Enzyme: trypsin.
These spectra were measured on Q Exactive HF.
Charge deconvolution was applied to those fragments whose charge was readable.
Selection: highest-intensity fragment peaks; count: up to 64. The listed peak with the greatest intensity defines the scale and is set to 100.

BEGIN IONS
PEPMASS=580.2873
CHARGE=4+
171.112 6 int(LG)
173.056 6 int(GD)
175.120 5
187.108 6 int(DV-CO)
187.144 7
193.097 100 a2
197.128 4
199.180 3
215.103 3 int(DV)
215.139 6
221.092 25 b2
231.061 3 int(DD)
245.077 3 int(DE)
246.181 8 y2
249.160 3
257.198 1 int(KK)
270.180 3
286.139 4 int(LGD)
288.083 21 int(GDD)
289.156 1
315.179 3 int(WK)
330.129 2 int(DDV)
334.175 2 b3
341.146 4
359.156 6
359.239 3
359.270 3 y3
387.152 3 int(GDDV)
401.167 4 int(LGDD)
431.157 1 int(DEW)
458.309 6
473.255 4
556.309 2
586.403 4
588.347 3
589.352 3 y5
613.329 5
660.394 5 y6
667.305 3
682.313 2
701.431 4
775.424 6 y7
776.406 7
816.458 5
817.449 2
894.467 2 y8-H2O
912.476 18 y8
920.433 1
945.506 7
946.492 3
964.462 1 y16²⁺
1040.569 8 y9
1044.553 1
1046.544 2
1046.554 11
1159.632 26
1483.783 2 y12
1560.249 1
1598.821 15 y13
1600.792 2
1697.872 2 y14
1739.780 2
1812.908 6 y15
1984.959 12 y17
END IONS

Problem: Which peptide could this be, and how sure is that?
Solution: GYLGDDVDEWKKHDATELVK
Confidence in the match: 0.99

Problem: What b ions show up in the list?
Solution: b2 and b3.

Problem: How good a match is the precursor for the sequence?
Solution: Theoretical m/z 580.2879; mass error -1.1 ppm.